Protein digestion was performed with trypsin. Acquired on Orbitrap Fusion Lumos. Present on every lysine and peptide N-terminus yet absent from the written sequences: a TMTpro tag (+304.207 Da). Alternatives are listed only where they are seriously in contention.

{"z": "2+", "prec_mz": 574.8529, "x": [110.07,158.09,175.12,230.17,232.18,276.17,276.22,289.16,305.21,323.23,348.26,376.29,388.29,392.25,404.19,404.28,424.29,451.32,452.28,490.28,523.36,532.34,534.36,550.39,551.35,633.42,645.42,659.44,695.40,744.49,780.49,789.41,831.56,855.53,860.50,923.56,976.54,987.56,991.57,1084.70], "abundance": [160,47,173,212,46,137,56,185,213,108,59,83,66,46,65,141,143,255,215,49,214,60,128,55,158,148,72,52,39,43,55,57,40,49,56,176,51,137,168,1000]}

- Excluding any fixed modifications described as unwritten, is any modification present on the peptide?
  None.

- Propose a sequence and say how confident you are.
  VGAIVETR
Est. probability: 99%

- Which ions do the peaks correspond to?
  y1-NH3 (158.09) | y1 (175.12) | y2 (276.17) | cleaved tag (305.21) | a1 (376.29) | b1 (404.28) | b3 (532.34) | b4 (645.42) | b5 (744.49)

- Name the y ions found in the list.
  y1 and y2.

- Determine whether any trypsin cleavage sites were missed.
  It has none.

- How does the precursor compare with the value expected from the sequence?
  Computed m/z 574.8516, giving +2.3 ppm error.

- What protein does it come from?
  AT-rich interactive domain-containing protein 4A (Arid4a, F8VPQ2), residues 62 to 69.